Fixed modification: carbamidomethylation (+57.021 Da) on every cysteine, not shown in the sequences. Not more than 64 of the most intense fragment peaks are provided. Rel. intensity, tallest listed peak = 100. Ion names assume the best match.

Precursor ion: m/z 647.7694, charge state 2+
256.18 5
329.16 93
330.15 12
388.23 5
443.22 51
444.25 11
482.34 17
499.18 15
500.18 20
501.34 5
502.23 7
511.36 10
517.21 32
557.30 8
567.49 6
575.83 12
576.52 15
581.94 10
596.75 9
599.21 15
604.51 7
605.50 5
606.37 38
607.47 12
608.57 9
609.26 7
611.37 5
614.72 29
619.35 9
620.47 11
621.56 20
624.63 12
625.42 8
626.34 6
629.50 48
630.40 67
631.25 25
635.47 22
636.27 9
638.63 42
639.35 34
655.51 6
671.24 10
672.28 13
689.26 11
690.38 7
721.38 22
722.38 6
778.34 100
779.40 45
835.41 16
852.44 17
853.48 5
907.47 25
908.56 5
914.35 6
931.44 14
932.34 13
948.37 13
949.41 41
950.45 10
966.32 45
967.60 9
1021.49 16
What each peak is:
329.16 y3
443.22 y4
606.37 y5
721.38 y6
778.34 y7
907.47 y8
1021.49 y9
511.36 y9++
575.83 y10++
619.35 y11++
388.23 b4
517.21 b5
689.26 b7
852.44 b8
966.32 b9
502.23 y9-H2O++
256.18 b3-H2O
499.18 b5-H2O
500.18 b5-NH3
557.30 b6-NH3
671.24 b7-H2O
672.28 b7-NH3
948.37 b9-H2O
638.63 parent-H2O++
444.25 y4 isotope
501.34 b5-NH3 isotope
607.47 y5 isotope
722.38 y6 isotope
779.40 y7 isotope
853.48 b8 isotope
908.56 y8 isotope
Ranking:
#1 GSENEGDYNPGR	99%
PTMs: none | Error: +1.6 ppm | Explained intensity: 57% | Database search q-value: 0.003 | Protein match: DNA topoisomerase 2-beta (TOP2B, Q02880) | Organism: Homo sapiens | Measured neutral mass: 1293.524 Da | Cleavage: one end was not made by the enzyme

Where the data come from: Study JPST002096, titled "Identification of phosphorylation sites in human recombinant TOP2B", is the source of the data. Biological source: Homo sapiens. Sample conditions: strain: HEK293 (protein source); material: recombinant deubiquitinated TOP2B protein, gel band; method: nano C18 LC-MS/MS, LTQ-Orbitrap Velos Pro, CID top-10. The digest was prepared with trypsin. Fragmentation was carried out by CID. Fragment tolerance: 0.5 m/z.